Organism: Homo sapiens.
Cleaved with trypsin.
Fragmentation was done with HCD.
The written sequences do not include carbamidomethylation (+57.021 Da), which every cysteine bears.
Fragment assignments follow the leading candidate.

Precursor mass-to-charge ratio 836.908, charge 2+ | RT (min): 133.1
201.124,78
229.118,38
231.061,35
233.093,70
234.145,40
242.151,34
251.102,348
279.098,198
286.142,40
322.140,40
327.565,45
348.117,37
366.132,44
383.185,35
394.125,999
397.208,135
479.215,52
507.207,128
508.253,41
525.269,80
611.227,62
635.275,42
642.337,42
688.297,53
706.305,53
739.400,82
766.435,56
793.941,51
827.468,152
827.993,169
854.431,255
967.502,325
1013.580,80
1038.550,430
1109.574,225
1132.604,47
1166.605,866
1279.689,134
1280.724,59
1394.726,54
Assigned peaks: 234.145 [y2+ +SK]; 397.208 [y3+ +Y]; 525.269 [y4+ +Q]; 739.400 [y6+ +TI]; 854.431 [y7+ +D]; 967.502 [y8+ +L]; 1038.550 [y9+ +A]; 1109.574 [y10+ +A]; 1166.605 [y11+ +G]; 1279.689 [y12+ +I]; 1394.726 [y13+ +D]; 279.098 [b2+ +N[+0.9840]Y]; 394.125 [b3+ +D]; 507.207 [b4+ +I]; 635.275 [b6+ +GA]; 706.305 [b7+ +A]; 688.297 [b7-H2O+]; 251.102 [a2+]; 366.132 [a3+]; 479.215 [a4+]; 201.124 [DI-CO internal]; 229.118 [DI internal]; 242.151 [IQ internal]; 286.142 [DIG internal]
Suggested sequence: N[+0.9840]YDIGAALDTIQYSK
Probability correct: 99%
From protein: Sequestosome-1 (SQSTM1, Q13501)
Position in protein: 421-435